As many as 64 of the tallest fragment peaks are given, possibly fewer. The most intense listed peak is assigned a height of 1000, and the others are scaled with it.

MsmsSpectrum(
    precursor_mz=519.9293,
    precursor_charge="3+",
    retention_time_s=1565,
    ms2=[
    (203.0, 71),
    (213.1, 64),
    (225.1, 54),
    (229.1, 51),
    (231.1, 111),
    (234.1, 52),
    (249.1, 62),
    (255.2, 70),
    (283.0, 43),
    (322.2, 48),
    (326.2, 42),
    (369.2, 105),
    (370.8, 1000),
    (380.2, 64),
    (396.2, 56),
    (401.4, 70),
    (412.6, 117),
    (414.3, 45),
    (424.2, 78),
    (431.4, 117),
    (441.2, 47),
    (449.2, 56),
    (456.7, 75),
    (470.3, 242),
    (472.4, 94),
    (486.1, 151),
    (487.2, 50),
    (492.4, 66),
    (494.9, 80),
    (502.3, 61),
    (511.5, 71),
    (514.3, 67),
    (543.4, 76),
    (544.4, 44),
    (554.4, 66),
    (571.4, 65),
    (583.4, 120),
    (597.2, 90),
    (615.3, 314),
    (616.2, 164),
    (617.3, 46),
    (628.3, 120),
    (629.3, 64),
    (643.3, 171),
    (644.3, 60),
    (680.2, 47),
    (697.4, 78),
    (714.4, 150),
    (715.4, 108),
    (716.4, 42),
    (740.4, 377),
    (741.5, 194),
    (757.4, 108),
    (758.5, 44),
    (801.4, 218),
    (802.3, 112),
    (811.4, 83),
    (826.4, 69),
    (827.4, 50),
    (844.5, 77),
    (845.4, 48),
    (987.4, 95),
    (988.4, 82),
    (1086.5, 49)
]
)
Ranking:
1) KITEVGESVEDHSK: 0.99
Mods: none; Chemical formula: C65H108N18O26; Calculated monoisotopic mass: 1556.7682 Da; Mass error: -1.4 ppm; Intensity explained: 36%; Bonds covered: 8 of 13; Precursor neutral mass: 1556.766 Da
Matched peaks: 225.1 b(2)-NH3 | 234.1 y(2) | 326.2 b(3)-NH3 | 401.4 y(7)^2+ | 472.4 b(4) or b(9)^2+ | 486.1 y(4) | 487.2 y(4) M+1 | 543.4 a(5) | 554.4 b(5)-NH3 | 571.4 b(5) | 597.2 y(5)-H2O | 615.3 y(5) | 616.2 y(5) M+1 | 628.3 b(6) | 629.3 b(6) M+1 | 714.4 y(6) | 757.4 b(7) | 758.5 b(7) M+1 | 801.4 y(7) | 802.3 y(7) M+1 | 826.4 b(8)-H2O | 844.5 b(8) | 845.4 b(8) M+1 | 987.4 y(9) | 1086.5 y(10)

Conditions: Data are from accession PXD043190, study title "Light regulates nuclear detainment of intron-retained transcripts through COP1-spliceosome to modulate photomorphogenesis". The sample derives from Arabidopsis thaliana. Experimental condition: genotype: DCS5 overexpression (YFP tag); treatment: immunoprecipitation bait DCS5 (YFP tag). The proteins were cleaved with trypsin. Acquired on Orbitrap Fusion with HCD. MS2 resolution: low (0.5 m/z tolerance).